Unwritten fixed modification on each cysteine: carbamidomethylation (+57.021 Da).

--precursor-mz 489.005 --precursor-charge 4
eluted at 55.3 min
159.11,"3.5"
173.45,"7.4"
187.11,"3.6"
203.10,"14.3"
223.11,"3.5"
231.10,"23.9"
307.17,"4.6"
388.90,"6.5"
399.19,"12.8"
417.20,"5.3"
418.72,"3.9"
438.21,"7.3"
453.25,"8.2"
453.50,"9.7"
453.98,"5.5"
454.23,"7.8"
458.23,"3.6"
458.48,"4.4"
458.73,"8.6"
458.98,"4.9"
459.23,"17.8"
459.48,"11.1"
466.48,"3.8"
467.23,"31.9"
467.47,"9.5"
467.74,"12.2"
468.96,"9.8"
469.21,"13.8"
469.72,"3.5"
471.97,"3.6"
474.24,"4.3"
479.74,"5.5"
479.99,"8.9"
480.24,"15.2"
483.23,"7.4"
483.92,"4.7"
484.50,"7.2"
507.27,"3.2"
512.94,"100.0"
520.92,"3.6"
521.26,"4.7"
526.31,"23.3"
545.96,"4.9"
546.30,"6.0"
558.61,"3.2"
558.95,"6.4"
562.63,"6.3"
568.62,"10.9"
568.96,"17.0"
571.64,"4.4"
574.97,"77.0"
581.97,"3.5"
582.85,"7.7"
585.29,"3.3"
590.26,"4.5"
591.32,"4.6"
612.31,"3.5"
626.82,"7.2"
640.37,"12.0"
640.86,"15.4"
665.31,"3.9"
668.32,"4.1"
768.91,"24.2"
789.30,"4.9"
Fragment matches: 526.31 (y9++); 582.85 (y10++ +I); 388.90 (y10+++); 640.37 (y11++ +D); 768.91 (y13++ +PC); 512.94 (y13+++); 545.96 (y14+++ +V); 574.97 (y15+++ +S); 231.10 (b2 +TE); 417.20 (b4 +SV); 789.30 (b7 +PCD); 399.19 (b4-H2O); 203.10 (a2); 484.50 (precursor-H2O++++); 159.11 (internal-SV-CO); 187.11 (internal-SV); 546.30 (y14+++ iso1); 640.86 (y11++ iso1)
Top hit: TESVPCDINNPVRKPAR, probable, 90%
Molecular formula: C81H137N27O27S
Matched intensity: 51%
Bonds covered: 6 of 16
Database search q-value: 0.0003
Protein: Kinase suppressor of Ras 2 (Ksr2, Q3UVC0)
Residues: 473-489
Neutral mass: 1951.991 Da

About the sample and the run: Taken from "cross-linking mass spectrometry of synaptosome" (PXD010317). Sampled organism(s): Mus musculus. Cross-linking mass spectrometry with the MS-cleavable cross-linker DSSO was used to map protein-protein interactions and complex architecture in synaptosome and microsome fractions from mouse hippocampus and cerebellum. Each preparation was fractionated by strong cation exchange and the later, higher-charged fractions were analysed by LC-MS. Protein cleavage by trypsin. Fragmentation was carried out by CID, with LTQ Orbitrap Elite as the instrument.